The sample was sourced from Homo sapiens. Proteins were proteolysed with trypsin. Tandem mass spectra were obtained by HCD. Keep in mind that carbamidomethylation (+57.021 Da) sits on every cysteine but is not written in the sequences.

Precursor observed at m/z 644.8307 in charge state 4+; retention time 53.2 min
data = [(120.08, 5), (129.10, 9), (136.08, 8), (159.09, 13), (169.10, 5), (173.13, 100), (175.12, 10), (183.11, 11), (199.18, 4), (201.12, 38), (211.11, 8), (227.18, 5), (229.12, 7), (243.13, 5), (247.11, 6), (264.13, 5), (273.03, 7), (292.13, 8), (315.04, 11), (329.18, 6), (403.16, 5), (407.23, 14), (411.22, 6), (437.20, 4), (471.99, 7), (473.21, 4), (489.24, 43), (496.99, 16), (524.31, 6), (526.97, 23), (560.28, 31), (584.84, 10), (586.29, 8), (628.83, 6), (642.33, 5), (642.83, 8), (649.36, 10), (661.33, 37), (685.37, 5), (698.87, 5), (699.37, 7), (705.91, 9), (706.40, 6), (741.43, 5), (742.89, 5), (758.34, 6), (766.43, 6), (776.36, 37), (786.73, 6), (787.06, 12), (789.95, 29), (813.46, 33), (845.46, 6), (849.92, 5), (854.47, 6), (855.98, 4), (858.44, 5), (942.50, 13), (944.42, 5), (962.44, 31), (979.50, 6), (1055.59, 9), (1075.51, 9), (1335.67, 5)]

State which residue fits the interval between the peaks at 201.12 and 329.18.
The interval measures 128.06 and matches glutamine (Q), residue mass 128.06.

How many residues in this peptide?
A total of 21 residues.

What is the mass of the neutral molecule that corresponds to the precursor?
It is 2575.294 Da, since (m/z − 1.00728) × 4 gives that value.

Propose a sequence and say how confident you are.
TVQYQNELHKFLIWDTAGQER
Est. probability: 0.99

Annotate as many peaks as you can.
[(173.13, "a2"), (489.24, "y4"), (201.12, "b2"), (776.36, "y7"), (661.33, "y6"), (962.44, "y8"), (560.28, "y5"), (159.09, "immonium W"), (183.11, "b2-18"), (175.12, "y1"), (1075.51, "y9"), (292.13, "int QY"), (136.08, "immonium Y"), (586.29, "y10-17^2"), (758.34, "y7-18"), (329.18, "b3"), (264.13, "int QY-28"), (227.18, "int LI"), (243.13, "int EL"), (403.16, "int WDT"), (1335.67, "y11"), (120.08, "immonium F"), (473.21, "y8-17^2"), (199.18, "int LI-28")]

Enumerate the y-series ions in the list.
y1, y4, y5, y6, y7, y8, y9 and y11.

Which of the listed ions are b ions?
b2 and b3.

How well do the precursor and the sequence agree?
m/z (calc) = 644.8278; error = +4.6 ppm.